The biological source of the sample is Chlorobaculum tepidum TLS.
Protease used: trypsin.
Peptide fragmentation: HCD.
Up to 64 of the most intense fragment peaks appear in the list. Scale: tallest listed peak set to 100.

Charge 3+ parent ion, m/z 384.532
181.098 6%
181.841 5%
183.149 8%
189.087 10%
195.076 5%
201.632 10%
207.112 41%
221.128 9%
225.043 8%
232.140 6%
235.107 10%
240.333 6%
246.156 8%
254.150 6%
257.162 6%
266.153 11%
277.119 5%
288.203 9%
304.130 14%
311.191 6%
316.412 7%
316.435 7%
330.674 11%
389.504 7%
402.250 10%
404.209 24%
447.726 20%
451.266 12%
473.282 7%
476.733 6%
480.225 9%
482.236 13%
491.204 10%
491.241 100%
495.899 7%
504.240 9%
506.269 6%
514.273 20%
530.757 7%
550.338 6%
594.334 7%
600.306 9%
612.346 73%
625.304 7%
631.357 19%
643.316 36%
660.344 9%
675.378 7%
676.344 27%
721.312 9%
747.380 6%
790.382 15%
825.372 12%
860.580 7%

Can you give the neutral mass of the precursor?
(m/z − 1.00728) × 3 = 1150.574 Da.

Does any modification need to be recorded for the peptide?
No, there is none to report.

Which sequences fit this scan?
1. GISSFEEARR (prob. 0.99)

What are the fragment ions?
y3++ = 201.63; y4++ = 266.15; y5+ = 660.34; y5++ = 330.67; y6++ = 404.21; y7++ = 447.73; y8++ = 491.24; y4-NH3+ = 514.27; y5-NH3+ = 643.32; y6-NH3+ = 790.38; y8-H2O++ = 482.24

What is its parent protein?
Single-stranded-DNA-specific exonuclease RecJ (recJ, Q8KFG6), residues 37 to 46.